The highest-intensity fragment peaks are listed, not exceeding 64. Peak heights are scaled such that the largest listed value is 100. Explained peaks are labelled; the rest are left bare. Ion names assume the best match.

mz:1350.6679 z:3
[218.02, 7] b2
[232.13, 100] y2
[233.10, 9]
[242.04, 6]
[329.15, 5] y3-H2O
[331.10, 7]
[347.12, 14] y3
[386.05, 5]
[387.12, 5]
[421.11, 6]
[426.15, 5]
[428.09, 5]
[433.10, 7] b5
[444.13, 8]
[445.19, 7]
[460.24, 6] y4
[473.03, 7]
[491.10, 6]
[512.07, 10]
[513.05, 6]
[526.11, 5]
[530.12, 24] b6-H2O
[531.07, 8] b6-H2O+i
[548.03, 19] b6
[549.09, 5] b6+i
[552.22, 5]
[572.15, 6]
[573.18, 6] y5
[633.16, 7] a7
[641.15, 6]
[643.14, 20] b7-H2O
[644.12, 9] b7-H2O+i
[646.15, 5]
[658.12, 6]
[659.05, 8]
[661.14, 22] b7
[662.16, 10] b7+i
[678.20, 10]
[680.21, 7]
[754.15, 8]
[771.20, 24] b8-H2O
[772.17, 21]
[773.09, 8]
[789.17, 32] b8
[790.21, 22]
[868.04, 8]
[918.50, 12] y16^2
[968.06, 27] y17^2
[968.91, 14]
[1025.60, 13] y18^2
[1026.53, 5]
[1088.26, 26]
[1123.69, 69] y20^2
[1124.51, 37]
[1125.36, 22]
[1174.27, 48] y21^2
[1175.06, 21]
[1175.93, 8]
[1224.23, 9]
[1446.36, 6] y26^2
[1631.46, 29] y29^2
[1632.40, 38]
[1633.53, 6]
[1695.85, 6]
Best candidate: GC(cam)GSADLQPC(cam)LGQFLVTPVDVTSRPSSC(cam)LINFLLN(deam)GR
Confidence: 90%
Chemical formula: C174H281N49O56S3 | Monoisotopic mass: 4048.9809 Da | Error: +0.2 ppm | Share of listed intensity explained: 56% | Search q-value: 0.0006 | Source protein: Protein asunder (Asun, Q9VEX5) | Organism: Drosophila melanogaster

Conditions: The study covers Drosophila melanogaster and Homo sapiens. The sample: strain: S2. The peptides result from digestion with trypsin. Data were collected on Orbitrap Fusion. The fragment scans are low resolution (about ±0.5 m/z).